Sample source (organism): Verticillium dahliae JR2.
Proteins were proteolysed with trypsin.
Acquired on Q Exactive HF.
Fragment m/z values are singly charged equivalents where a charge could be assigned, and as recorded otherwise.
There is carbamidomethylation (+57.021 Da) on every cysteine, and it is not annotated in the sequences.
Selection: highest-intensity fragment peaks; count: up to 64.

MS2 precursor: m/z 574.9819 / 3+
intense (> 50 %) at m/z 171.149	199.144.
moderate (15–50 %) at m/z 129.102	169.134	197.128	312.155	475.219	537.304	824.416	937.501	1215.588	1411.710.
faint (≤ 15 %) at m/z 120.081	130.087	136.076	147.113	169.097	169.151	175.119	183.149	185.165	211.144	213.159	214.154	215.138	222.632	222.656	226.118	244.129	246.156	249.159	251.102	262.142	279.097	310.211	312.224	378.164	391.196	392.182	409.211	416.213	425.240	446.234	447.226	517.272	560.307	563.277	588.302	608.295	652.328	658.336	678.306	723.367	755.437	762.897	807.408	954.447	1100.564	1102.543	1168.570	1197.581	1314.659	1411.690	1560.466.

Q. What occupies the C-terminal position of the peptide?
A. Lysine (K)

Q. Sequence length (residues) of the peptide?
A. It contains 15 residues.

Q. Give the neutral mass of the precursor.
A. Take the m/z, subtract 1.00728, multiply what remains by 3, and you get 1721.924 Da.

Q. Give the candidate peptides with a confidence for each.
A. VVLPVDYITADKFDK
Assignment confidence: 99%
Not ruled out: none close

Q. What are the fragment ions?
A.
171.149  a2
199.144  b2
824.416  y7
312.155  int. PVD
169.134  int. PV-CO
1215.588  y10
475.219  int. PVDY
1411.710  y12
197.128  int. PV
937.501  y8
537.304  y4
129.102  y1-H2O
1100.564  y9
211.144  int. LP
120.081  immonium F
588.302  int. PVDYI
136.076  immonium Y
723.367  y6
183.149  int. LP-CO
409.211  y3
147.113  y1
262.142  y2
1314.659  y11
652.328  y5
185.165  int. VL-CO
762.897  y13++
279.097  int. DY
416.213  int. TADK
425.240  int. LPVD
251.102  int. DY-CO
1197.581  y10-H2O
312.224  b3
130.087  y1-NH3
244.129  y2-H2O
378.164  int. VDY
392.182  y3-NH3
391.196  y3-H2O
608.295  y10++
310.211  int. VLP
213.159  int. VL
215.138  int. IT